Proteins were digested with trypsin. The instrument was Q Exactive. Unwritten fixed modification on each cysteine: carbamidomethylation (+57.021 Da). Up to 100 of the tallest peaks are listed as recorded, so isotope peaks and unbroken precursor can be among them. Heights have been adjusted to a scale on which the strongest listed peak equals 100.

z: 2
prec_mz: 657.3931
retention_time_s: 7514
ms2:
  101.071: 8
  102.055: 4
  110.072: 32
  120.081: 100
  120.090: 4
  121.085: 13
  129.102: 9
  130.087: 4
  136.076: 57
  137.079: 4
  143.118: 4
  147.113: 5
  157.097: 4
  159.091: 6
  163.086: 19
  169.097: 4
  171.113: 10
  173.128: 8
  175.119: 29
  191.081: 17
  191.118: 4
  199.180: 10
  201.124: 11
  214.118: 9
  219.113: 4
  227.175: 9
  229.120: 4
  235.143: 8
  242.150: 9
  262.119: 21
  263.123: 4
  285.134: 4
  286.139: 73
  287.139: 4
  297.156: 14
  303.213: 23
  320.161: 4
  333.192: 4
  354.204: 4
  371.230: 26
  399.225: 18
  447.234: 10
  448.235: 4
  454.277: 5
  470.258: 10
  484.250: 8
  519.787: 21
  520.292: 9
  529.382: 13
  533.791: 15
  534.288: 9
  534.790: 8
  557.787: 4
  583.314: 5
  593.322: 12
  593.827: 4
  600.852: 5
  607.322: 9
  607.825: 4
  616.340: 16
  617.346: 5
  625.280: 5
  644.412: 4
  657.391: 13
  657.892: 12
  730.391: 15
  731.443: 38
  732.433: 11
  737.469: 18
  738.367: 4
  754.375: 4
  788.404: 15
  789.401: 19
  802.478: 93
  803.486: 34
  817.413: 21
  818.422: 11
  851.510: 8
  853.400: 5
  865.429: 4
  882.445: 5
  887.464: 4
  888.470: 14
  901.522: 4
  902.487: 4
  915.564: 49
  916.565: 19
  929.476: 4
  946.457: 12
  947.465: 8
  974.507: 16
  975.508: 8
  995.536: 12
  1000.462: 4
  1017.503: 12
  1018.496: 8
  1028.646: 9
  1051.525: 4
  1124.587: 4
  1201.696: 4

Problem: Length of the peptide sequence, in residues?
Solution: The peptide is 12 residues long.

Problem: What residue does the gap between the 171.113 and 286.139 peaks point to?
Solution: Here the gap is 115.026, a match for aspartate (D) with its residue mass of 115.027.

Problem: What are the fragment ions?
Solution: 175.119: y1+; 303.213: y2+; 529.382: y4+; 644.412: y5+; 731.443: y6+; 802.478: y7+; 915.564: y8+; 1028.646: y9+; 600.852: y11++; 171.113: b2+; 286.139: b3+; 399.225: b4+; 143.118: a2+; 371.230: a4+; 657.391: precursor++; 287.139: b3+ isotope; 657.892: precursor++ isotope; 803.486: y7+ isotope; 916.565: y8+ isotope

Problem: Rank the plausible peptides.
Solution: LGDLLASDILKR
Estimated probability: 99%
Probably mixed in: AGIQEVHFLPFNPTDKR [z=3] - 242.150: b3+; 616.340: y5+; 882.445: b8+; 974.507: y8+; 995.536: b9+